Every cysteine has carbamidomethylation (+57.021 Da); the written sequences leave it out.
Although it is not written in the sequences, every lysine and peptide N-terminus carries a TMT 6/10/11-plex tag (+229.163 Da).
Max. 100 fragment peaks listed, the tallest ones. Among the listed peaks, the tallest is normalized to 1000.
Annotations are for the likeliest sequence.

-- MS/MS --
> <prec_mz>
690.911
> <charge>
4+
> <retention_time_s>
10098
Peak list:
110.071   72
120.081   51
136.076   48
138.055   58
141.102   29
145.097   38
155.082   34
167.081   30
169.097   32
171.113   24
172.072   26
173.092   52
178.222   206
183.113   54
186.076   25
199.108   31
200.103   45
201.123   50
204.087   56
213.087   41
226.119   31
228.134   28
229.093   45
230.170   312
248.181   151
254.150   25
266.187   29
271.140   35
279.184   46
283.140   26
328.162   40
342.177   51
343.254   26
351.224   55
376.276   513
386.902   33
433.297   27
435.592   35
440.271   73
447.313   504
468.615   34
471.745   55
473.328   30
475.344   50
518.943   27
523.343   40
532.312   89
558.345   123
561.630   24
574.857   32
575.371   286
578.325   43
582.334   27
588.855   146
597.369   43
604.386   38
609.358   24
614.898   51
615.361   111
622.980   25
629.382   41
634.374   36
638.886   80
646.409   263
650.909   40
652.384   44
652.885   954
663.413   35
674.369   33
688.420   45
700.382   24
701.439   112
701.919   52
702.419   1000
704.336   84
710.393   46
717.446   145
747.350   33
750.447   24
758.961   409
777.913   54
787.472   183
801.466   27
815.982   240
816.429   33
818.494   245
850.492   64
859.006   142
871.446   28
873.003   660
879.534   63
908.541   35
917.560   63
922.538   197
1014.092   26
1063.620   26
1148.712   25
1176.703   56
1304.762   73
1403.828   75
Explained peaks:
- imm(Y), 136.08
- int. TA-CO, 145.10
- int. TA-H2O, 155.08
- int. IG, 171.11
- int. GN, 172.07
- int. TA, 173.09
- int. SL-H2O, 183.11
- int. AQ, 200.10
- int. SL, 201.12
- int. QV, 228.13
- int. GGN, 229.09
- intact tag, 230.17
- int. GNV, 271.14
- int. GGNV, 328.16
- int. IGGN, 342.18
- y1, 376.28
- b3 2+, 440.27
- y2, 447.31
- b5 2+, 532.31
- y3-NH3, 558.35
- y3, 575.37
- b6 2+, 588.86
- y4-NH3, 629.38
- y4, 646.41
- b7 2+, 652.89
- b8 2+, 702.42
- y5, 717.45
- b9-NH3 2+, 750.45
- b9 2+, 758.96
- b10 2+, 787.47
- b11 2+, 815.98
- y6, 818.49
- b12 2+, 873.00
- b3, 879.53
- y7, 917.56
- b13 2+, 922.54
- b15-NH3 2+, 1014.09
- b5, 1063.62
- a6, 1148.71
- b6, 1176.70
- b7, 1304.76
- b8, 1403.83
Peptide: EKYPSLQVIGGNVVTAAQAK
How sure: 98%
Mods: only the fixed ones
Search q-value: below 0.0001
Protein match: Inosine-5'-monophosphate dehydrogenase 2 (Impdh2, P24547)
Order taken from the database: E1-Y3, P4-S5

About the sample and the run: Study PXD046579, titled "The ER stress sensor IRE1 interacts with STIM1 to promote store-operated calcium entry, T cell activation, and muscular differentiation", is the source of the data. The sample comes from Mus musculus. Sample details: strain: mouse embryonic fibroblasts; material: cells; medium: 25 mM glucose medium; extract: Fe-NTA phosphopeptide enrichment; mixed genotypes: IRE1 knockout and IRE1 knockout with IRE1-HA re-expression. Enzyme used for proteolysis: trypsin. The mass spectrometer used was Orbitrap Fusion Lumos, with HCD as the fragmentation method.